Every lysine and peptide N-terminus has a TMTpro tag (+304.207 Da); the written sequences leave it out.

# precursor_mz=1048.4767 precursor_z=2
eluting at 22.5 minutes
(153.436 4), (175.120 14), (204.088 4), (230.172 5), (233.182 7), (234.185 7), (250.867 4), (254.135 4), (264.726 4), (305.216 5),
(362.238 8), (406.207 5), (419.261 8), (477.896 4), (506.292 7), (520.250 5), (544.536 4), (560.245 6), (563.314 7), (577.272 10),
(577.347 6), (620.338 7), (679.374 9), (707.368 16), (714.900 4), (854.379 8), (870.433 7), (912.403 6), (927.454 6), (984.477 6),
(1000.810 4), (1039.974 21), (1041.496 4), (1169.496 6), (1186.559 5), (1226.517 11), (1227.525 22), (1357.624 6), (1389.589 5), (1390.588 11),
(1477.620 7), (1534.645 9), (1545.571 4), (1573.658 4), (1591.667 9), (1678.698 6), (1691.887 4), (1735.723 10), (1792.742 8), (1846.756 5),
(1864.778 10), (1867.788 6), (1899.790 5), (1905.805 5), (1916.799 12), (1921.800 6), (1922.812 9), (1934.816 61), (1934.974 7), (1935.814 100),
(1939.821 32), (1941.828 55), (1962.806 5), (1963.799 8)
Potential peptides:
* GGSGGSYGGGGSGGGYGGGSGSR (confidence 99%)
Mods: only the fixed ones
Elemental formula: C77[13C]7H127N27[15N]2O34
Calculated mass: 2094.9276 Da
Matched intensity: 24%
Bond coverage: 15 of 22
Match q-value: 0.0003
Order taken from the database: G11-G13, G14-Y16, S20-S22
Assignments:
ion	m/z
y1+	175.12
whole tag	305.22
b1+	362.24
y4+	406.21
b2+	419.26
b3+	506.29
y6+	520.25
y7-NH3+	560.25
b4+	563.31
y7+	577.27
b5+	620.34
a6+	679.37
b6+	707.37
y10+	854.38
b7+	870.43
b8+	927.45
b9+	984.48
b10+	1041.50
y15+	1169.50
y16+	1226.52
y17+	1389.59

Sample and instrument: Sample from Mus musculus. Sample details: run type: fraction series; material: hippocampus; fraction: 27. Enzyme used for proteolysis: trypsin. How were the spectra acquired? On Orbitrap Exploris 480, using HCD.